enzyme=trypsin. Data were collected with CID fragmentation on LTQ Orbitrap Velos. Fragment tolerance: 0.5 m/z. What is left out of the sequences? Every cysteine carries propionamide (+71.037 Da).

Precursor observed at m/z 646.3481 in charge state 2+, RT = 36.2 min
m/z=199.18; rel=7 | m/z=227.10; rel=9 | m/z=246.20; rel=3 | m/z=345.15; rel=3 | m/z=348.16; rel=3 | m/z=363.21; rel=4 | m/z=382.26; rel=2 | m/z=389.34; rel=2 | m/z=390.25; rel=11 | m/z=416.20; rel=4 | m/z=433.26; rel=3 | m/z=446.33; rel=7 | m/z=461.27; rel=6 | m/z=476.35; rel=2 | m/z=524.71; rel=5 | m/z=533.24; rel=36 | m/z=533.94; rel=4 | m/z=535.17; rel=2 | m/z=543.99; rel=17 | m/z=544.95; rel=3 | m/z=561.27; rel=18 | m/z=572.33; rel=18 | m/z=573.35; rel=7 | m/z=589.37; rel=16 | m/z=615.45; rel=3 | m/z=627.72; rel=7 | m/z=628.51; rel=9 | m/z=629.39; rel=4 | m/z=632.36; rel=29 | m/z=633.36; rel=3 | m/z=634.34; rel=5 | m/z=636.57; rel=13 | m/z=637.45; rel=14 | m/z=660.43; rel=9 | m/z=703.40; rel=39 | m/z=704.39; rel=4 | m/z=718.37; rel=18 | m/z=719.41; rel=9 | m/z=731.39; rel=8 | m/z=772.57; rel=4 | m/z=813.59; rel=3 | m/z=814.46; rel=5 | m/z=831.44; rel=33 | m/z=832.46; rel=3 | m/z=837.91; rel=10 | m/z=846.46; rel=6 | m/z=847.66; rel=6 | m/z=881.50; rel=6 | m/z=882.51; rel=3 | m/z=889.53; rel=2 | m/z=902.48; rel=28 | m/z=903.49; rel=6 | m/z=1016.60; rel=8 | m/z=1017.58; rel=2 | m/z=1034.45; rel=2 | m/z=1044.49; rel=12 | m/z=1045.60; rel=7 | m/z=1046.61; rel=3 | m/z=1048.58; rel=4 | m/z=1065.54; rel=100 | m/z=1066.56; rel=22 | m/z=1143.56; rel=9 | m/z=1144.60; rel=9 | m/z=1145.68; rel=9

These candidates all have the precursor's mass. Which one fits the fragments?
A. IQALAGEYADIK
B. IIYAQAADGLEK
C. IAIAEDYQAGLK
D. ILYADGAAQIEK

B. Matching the b and y ions to the spectrum gives 5 for A, 19 for B, 2 for C and 15 for D.

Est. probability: 99%
Fragment matches: 199.18 = a2 | 227.10 = b2 | 389.34 = y3 | 390.25 = b3 | 416.20 = y8^2 | 433.26 = a4 | 446.33 = y4 | 461.27 = b4 | 533.24 = y10^2 | 561.27 = y5 | 572.33 = b5-NH3 | 573.35 = b5-NH3 13C | 589.37 = b5 | 632.36 = y6 | 633.36 = y6 13C | 637.45 = parent-H2O^2 | 660.43 = b6 | 703.40 = y7 | 704.39 = y7 13C | 731.39 = b7 | 814.46 = y8-NH3 | 831.44 = y8 | 832.46 = y8 13C | 846.46 = b8 | 902.48 = y9 | 903.49 = b9 | 1016.60 = b10 | 1017.58 = b10 13C | 1048.58 = y10-NH3 | 1065.54 = y10 | 1066.56 = y10 13C